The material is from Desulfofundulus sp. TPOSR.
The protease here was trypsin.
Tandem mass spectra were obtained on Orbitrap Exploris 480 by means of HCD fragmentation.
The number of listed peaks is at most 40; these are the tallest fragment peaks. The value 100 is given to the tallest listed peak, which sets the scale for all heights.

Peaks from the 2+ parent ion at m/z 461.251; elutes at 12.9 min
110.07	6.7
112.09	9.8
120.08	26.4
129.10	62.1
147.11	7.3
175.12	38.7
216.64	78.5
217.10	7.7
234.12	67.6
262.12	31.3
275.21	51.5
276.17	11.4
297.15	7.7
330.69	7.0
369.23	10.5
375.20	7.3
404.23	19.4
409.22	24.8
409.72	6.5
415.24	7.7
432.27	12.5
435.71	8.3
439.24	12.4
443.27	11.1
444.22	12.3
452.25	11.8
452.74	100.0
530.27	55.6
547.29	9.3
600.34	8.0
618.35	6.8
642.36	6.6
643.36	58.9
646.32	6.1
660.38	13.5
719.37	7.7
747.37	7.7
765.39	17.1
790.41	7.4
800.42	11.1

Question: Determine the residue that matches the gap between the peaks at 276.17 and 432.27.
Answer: The spacing of 156.10 matches arginine (R), whose residue mass is 156.10.

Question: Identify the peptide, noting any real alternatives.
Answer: NFIDRTR - high

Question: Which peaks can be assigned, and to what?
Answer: 175.12 [y1 +R], 276.17 [y2 +T], 432.27 [y3 +R], 547.29 [y4 +D], 660.38 [y5 +I], 330.69 [y5++], 404.23 [y6++ +F], 262.12 [b2 +NF], 375.20 [b3 +I], 646.32 [b5 +DR], 747.37 [b6 +T], 415.24 [y3-NH3], 530.27 [y4-NH3], 642.36 [y5-H2O], 643.36 [y5-NH3], 790.41 [y6-NH3], 234.12 [a2], 452.25 [p-H2O++], 452.74 [p-NH3++], 112.09 [immonium R-NH3], 120.08 [immonium F]

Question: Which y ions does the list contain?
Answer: y1, y2, y3, y4, y5 and y6.

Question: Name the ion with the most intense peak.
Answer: m/z 452.74 = p-NH3++; the whole peptide after loss of ammonia.